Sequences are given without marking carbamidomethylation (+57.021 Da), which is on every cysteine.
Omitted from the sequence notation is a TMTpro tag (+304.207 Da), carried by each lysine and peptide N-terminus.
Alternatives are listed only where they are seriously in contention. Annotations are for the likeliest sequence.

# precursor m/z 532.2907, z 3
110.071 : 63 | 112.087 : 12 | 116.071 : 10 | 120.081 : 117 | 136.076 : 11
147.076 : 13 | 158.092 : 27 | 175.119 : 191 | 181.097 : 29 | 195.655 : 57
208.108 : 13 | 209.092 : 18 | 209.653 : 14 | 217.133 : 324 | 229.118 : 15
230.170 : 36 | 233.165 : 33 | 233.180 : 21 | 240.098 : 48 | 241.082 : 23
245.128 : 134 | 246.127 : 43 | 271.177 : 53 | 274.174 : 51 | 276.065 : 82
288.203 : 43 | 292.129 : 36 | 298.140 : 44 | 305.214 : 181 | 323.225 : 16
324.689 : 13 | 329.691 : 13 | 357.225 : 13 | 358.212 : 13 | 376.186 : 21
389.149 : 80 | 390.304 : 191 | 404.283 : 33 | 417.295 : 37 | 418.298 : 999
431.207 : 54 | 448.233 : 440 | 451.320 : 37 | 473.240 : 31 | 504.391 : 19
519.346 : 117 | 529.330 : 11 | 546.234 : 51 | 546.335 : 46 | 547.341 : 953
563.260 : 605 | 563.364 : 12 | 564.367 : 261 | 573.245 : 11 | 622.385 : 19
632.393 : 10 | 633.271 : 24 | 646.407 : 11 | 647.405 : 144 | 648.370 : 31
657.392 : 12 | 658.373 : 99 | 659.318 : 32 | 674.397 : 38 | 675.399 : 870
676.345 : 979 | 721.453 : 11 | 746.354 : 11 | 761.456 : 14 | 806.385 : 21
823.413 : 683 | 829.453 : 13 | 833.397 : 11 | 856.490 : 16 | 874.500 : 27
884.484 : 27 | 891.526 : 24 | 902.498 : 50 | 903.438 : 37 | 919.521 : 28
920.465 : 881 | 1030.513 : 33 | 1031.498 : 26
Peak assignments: 175.119 [y1 +R] | 288.203 [y2 +I] | 448.233 [y3 +C] | 563.260 [y4 +D] | 676.345 [y5 +I] | 823.413 [y6 +F] | 920.465 [y7 +P] | 418.298 [b1 +L] | 547.341 [b2 +E] | 675.399 [b3 +Q] | 919.521 [b5 +PF] | 158.092 [y1-NH3] | 271.177 [y2-NH3] | 431.207 [y3-NH3] | 546.234 [y4-NH3] | 659.318 [y5-NH3] | 806.385 [y6-NH3] | 903.438 [y7-NH3] | 1030.513 [y8-H2O] | 1031.498 [y8-NH3] | 529.330 [b2-H2O] | 657.392 [b3-H2O] | 658.373 [b3-NH3] | 902.498 [b5-NH3] | 390.304 [a1] | 519.346 [a2] | 647.405 [a3] | 891.526 [a5] | 217.133 [internal-PF-CO] | 229.118 [internal-ID] | 245.128 [internal-PF] | 276.065 [internal-DC] | 358.212 [internal-PFI] | 376.186 [internal-FID] | 389.149 [internal-IDC] | 473.240 [internal-PFID] | 633.271 [internal-PFIDC] | 746.354 [internal-PFIDCI] | 112.087 [Imm-R-NH3] | 120.081 [Imm-F] | 305.214 [tag ion]
Top candidate: LEQPFIDCIR
Probability: 99%
Modifications: only the fixed ones | Molecular formula: C65[13C]7H116N16[15N]2O20S | Monoisotopic mass: 1593.8510 Da | Precursor mass error: -0.4 ppm | Matched intensity: 87% | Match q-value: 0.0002 | Protein: Prolyl endopeptidase-like (Prepl, Q5HZA6) | Position in protein: 152-161 | Taxon: Rattus norvegicus | Measured neutral mass: 1593.850 Da | Residues whose order the peaks leave open: none

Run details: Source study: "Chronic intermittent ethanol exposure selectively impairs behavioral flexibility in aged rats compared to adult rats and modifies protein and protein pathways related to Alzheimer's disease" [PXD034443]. Source organism: Rattus norvegicus. The sample: material: hippocampus; time: young adult (8 weeks old at start); tmt mix: ethanol gavage and water gavage rats; fraction: 1. Digested with trypsin. The measurements were made on Q Exactive HF.